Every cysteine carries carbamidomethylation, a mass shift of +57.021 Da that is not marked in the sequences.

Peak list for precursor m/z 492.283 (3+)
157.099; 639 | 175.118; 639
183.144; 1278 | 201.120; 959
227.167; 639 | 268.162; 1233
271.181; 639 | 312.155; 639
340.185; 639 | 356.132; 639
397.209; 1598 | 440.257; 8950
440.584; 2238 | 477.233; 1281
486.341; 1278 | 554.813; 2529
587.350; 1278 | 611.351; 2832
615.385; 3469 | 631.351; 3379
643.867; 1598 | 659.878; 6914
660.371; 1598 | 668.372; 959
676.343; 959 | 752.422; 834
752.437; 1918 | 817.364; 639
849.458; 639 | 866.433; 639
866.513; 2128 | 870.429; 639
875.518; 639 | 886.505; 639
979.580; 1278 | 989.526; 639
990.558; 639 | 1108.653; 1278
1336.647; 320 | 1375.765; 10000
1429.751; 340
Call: VGPLELNHEVVLR
Posterior probability: 0.99
Formula: C66H111N19O19 | Backbone bonds with an ion: 9 of 12 | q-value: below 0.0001
Fragment matches:
157.099  b2+
175.118  y1+
271.181  y2-NH3+
340.185  internal-PLE
397.209  internal-GPLE
440.257  y11+++
486.341  y4+
554.813  y9++
611.351  y10++
615.385  y5+
659.878  y11++
752.437  y6+
849.458  y7-NH3+
979.580  y8+
1375.765  y12+

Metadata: Source organism: Sus scrofa domesticus. Sample conditions: material: spermatozoa. Proteolysis was carried out with trypsin. Data acquired on TripleTOF 5600.